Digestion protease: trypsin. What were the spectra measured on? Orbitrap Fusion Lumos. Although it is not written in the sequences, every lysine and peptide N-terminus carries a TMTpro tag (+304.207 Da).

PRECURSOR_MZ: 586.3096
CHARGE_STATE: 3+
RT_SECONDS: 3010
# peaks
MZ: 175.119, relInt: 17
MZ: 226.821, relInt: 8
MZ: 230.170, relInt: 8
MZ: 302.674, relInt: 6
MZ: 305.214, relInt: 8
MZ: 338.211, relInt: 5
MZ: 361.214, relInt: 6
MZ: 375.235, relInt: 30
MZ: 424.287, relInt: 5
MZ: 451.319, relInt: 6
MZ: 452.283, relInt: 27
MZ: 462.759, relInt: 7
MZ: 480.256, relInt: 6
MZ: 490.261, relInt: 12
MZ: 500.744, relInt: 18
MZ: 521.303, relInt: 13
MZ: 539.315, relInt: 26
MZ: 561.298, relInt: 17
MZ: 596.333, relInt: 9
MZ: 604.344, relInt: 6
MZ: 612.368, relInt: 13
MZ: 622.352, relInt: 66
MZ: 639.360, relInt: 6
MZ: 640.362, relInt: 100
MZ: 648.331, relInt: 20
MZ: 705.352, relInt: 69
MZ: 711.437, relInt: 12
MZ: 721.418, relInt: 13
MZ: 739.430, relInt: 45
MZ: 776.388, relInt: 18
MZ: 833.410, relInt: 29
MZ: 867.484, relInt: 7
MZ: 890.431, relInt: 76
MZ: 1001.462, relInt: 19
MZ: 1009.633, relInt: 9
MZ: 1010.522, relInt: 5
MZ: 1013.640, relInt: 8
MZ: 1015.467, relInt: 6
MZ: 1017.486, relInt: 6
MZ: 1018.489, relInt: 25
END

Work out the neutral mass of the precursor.
1755.907 Da, obtained as 3 × (m/z − 1.00728).

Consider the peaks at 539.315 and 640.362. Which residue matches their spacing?
Taking the difference yields 101.047, in agreement with threonine (T), residue mass 101.048.

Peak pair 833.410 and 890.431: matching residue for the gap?
With a residue mass of 57.021, glycine (G) matches the gap of 57.021.

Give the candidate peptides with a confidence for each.
FSTVQGGAGSADTVR
Probability: 99%

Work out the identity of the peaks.
175.12	y1
305.21	tag ion
375.24	y3
424.29	a1
452.28	b1
490.26	y4
500.74	y11-H2O²⁺
521.30	b2-H2O
539.32	b2
561.30	y5
612.37	a3
622.35	b3-H2O
640.36	b3
648.33	y6
705.35	y7
711.44	a4
721.42	b4-H2O
739.43	b4
776.39	y8
833.41	y9
867.48	b5
890.43	y10
1001.46	y11-NH3
1018.49	y11